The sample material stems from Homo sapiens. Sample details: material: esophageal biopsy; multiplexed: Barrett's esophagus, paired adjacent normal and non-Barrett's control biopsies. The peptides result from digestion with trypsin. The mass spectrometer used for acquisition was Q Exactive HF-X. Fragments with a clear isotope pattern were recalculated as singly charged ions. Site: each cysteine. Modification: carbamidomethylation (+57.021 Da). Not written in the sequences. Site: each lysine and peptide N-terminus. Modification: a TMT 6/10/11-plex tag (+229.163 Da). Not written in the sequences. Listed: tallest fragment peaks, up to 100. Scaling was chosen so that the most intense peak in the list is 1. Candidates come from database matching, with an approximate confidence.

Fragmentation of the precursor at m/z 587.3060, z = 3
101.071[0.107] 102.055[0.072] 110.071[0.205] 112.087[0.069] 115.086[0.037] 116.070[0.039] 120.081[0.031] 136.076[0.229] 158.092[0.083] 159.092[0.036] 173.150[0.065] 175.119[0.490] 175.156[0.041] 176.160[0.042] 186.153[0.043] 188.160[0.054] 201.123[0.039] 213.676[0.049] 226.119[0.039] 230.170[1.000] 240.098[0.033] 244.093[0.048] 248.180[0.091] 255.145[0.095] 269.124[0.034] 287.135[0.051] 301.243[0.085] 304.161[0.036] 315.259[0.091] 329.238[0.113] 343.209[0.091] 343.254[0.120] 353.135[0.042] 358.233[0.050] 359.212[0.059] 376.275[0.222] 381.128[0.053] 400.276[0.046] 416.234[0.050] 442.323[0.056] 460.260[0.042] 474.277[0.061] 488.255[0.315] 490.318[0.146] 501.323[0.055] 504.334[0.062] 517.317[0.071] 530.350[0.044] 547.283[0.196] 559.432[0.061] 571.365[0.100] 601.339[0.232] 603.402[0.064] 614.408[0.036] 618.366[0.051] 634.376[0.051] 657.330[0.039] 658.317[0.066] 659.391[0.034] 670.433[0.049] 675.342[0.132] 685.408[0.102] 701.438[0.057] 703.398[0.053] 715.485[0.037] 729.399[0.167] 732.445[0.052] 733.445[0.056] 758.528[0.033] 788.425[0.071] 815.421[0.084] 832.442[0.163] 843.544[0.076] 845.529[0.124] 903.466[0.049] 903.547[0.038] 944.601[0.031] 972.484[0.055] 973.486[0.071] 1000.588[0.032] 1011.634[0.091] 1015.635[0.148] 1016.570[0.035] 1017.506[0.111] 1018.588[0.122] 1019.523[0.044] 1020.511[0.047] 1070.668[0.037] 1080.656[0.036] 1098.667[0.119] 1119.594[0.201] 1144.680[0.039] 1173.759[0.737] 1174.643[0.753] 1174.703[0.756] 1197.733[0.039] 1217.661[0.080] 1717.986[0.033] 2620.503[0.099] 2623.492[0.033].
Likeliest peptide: EELQQDLQGSVER [0.99]
Precursor error: +0.6 ppm
Protein match: Sulfotransferase 2B1 (SULT2B1, O00204)
Organism: Homo sapiens
Specificity: one end was not made by the enzyme
Stretches of unproven order: Q5-D6, G9-V11
Annotated peaks: [(101.071, "immonium Q"), (102.055, "immonium E"), (112.087, "immonium R-NH3"), (158.092, "y1-NH3"), (175.119, "y1"), (230.170, "tag ion"), (287.135, "y2-NH3"), (304.161, "y2"), (359.212, "b1"), (460.260, "a2"), (488.255, "b2"), (547.283, "y5"), (601.339, "b3"), (657.330, "y6-H2O"), (658.317, "y6-NH3"), (675.342, "y6"), (729.399, "b4"), (788.425, "y7"), (972.484, "b6")]